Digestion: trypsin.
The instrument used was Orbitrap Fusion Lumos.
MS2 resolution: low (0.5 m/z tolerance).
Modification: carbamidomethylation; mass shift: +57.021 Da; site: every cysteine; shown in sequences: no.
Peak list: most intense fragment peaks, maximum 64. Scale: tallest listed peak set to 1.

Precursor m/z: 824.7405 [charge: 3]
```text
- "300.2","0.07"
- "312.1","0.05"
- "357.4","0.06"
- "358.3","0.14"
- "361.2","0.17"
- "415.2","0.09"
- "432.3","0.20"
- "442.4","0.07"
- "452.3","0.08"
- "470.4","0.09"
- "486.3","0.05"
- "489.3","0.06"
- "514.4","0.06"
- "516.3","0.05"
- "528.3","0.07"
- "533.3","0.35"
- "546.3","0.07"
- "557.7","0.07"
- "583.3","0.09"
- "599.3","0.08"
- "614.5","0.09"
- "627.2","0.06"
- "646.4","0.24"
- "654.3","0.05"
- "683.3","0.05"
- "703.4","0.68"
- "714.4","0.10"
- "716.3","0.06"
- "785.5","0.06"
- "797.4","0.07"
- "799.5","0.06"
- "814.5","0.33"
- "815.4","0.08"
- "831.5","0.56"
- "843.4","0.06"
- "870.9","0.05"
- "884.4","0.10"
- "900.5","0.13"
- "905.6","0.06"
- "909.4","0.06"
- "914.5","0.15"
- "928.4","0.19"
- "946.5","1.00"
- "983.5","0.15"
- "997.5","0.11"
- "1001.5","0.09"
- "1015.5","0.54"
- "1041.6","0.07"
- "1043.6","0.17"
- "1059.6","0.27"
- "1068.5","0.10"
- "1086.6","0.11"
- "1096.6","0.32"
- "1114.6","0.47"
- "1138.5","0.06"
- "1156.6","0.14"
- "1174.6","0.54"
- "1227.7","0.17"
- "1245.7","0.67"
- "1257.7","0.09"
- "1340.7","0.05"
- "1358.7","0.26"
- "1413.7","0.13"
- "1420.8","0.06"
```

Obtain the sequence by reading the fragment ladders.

A neutral mass of 2471.200 Da follows from the precursor at m/z 824.7405 with charge 3+.

y series, read from the C-terminus, beginning at water plus a proton (19.018):
y? 361.2: +342.2 = perhaps R + W (order unknown)
y? 432.3: +71.1 = A
y? 533.3: +101.0 = T
y? 646.4: +113.1 = L/I
y? 703.4: +57.0 = G
y? 831.5: +128.1 = K/Q
y? 946.5: +115.0 = D
y? 1059.6: +113.1 = L/I
y? 1174.6: +115.0 = D
y? 1245.7: +71.1 = A
y? 1358.7: +113.0 = L/I
Intact peptide (MH+) less the final y ion: 1113.5 = a gap of unknown composition

With a proton (1.007) as the starting point, the b ladder from the N-terminus reads:
b? 300.2: +299.2 = perhaps L/I + W (order unknown)
b? 357.4: +57.2 = G
b? 470.4: +113.0 = L/I
b? 599.3: +128.9 = E
b? 714.4: +115.1 = D
b? 785.5: +71.1 = A
b? 900.5: +115.0 = D
b? 1015.5: +115.0 = D
b? 1114.6: +99.1 = V
b? 1227.7: +113.1 = L/I
b? 1413.7: +186.0 = perhaps W, or A + D, or E + G, or S + V (order unknown)

Partial sequence: [299.2 Da]GLEDADDVLADLD(K/Q)GLTA[342.2 Da]. L = Leu or Ile.

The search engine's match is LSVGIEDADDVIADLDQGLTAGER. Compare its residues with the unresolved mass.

299.2 Da is LSV, whose residues add up to 299.185.
342.2 Da is GER, whose residues add up to 342.165.
Its calculated mass is 2471.203 Da, and the precursor gives 2471.200.

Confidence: confident
Identified fragments: 300.2 b3, 357.4 b4, 361.2 y3, 415.2 y4-NH3, 432.3 y4, 442.4 a5, 452.3 b5-H2O, 470.4 b5, 516.3 y5-NH3, 533.3 y5, 599.3 b6, 614.5 b12^2+ or y12-H2O^2+, 646.4 y6, 703.4 y7, 714.4 b7, 785.5 b8, 831.5 y8, 870.9 y17-H2O^2+, 900.5 b9, 928.4 y9-H2O or y18-H2O^2+, 946.5 y9, 997.5 b10-H2O, 1015.5 b10, 1041.6 y10-H2O, 1059.6 y10, 1086.6 a11, 1096.6 b11-H2O, 1114.6 b11, 1156.6 y11-H2O, 1174.6 y11, 1227.7 b12, 1245.7 y12, 1340.7 y13-H2O, 1358.7 y13, 1413.7 b14